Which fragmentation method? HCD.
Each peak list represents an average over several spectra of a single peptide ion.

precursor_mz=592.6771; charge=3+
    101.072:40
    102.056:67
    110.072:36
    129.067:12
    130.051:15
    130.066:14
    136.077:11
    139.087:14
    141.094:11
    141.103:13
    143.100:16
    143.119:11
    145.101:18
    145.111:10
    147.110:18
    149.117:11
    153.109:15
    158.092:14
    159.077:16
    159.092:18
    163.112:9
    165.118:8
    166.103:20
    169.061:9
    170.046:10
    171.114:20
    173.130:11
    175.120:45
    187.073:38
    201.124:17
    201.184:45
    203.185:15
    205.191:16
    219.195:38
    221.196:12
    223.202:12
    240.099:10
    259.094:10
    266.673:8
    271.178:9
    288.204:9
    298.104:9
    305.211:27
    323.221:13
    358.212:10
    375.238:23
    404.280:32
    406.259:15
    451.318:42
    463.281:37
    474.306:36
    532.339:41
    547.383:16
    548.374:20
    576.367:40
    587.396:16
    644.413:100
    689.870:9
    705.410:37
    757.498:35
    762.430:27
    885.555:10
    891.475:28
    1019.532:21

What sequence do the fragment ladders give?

The precursor ion (m/z 592.6771, charge 3+) has a neutral mass of 1775.009 Da.

y ions read from the C-terminal end; the starting point is water plus a proton (19.018):
y1 175.120: +156.102 = R
y2 288.204: +113.084 = L/I
y3 375.238: +87.034 = S
y4 474.306: +99.068 = V
y5 587.396: +113.090 = L/I
y6 644.413: +57.017 = G
y7 757.498: +113.085 = L/I
y8 885.555: +128.057 = Q
Last y -> MH+ (whole peptide): 890.46 = a stretch of undetermined residues

For the b series, read from the N-terminus and start from a proton (1.007):
b1 406.259: +405.252 = T with the terminal +304.21
b2 463.281: +57.022 = G
b3 576.367: +113.086 = L/I
b4 705.410: +129.043 = E
b5 762.430: +57.020 = G
b6 891.475: +129.045 = E
b7 1019.532: +128.057 = Q

(+304.21)-TGLEGEQLGIVSLR is the matched peptide, and its calculated mass is 1775.010 Da. Note that the steps do not separate L from I.

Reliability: 0.99
Peaks accounted for:
m/z 101.072: imm(Q)
m/z 102.056: imm(E)
m/z 158.092: y1-NH3
m/z 175.120: y1
m/z 271.178: y2-NH3
m/z 288.204: y2
m/z 305.211: cleaved tag
m/z 358.212: y3-NH3
m/z 375.238: y3
m/z 406.259: b1
m/z 463.281: b2
m/z 474.306: y4
m/z 548.374: a3
m/z 576.367: b3
m/z 587.396: y5
m/z 644.413: y6
m/z 705.410: b4
m/z 757.498: y7
m/z 762.430: b5
m/z 885.555: y8
m/z 891.475: b6
m/z 1019.532: b7